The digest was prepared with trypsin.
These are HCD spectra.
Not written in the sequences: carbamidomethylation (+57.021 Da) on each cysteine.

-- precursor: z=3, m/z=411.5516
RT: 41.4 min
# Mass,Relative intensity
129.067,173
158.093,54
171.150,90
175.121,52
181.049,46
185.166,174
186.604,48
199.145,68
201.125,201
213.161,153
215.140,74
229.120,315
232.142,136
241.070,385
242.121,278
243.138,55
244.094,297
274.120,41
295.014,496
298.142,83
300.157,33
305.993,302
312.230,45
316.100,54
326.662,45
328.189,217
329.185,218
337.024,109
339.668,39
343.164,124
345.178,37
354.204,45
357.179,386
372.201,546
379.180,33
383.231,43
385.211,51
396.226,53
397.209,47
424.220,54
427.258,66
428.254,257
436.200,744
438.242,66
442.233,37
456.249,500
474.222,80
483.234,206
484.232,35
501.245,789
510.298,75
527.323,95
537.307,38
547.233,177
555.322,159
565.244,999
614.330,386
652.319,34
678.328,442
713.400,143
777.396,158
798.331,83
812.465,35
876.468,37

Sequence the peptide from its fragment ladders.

The precursor ion (m/z 411.5516, charge 3+) has a neutral mass of 1231.633 Da.

Stepping through the y ions from the C-terminus, beginning from water plus a proton (19.018):
y1 175.121: +156.103 = R
y2 232.142: +57.021 = G
y3 379.180: +147.038 = M(+15.99)
y4 436.200: +57.020 = G
y5 565.244: +129.044 = E
y6 678.328: +113.084 = L/I
y7 777.396: +99.068 = V
y8 876.468: +99.072 = V
Delta (MH+ - last y): 356.17 = a gap that this step does not resolve

b ladder (N-terminus first), start = proton (1.007):
b(n) 129.067: +128.060 = a gap that could be Q, or A + G
b(n) 244.094: +115.027 = D
b(n) 357.179: +113.085 = L/I
b(n) 456.249: +99.070 = V
b(n) 555.322: +99.073 = V

From these steps alone: <gap 128.060>DLVVLEGM(+15.99)GR. L stands for leucine or isoleucine, which have the same mass.

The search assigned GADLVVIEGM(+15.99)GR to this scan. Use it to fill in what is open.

128.060: GA, 128.059 by calculation
Whole peptide: calculated 1231.623 Da, measured 1231.633.

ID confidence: confident
Peak labels:
m/z 129.067: b2
m/z 158.093: y1-NH3
m/z 175.121: y1
m/z 232.142: y2
m/z 244.094: b3
m/z 274.120: y5-H2O²⁺
m/z 300.157: internal ADL
m/z 312.230: internal LVV
m/z 328.189: internal DLV
m/z 329.185: a4
m/z 339.668: y6²⁺
m/z 357.179: b4
m/z 372.201: y4-CH4SO
m/z 379.180: y3
m/z 427.258: internal DLVV
m/z 428.254: a5
m/z 436.200: y4
m/z 438.242: b5-H2O
m/z 456.249: b5
m/z 501.245: y5-CH4SO
m/z 527.323: a6
m/z 537.307: b6-H2O
m/z 547.233: y5-H2O
m/z 555.322: b6
m/z 565.244: y5
m/z 614.330: y6-CH4SO
m/z 678.328: y6
m/z 713.400: y7-CH4SO
m/z 777.396: y7
m/z 812.465: y8-CH4SO
m/z 876.468: y8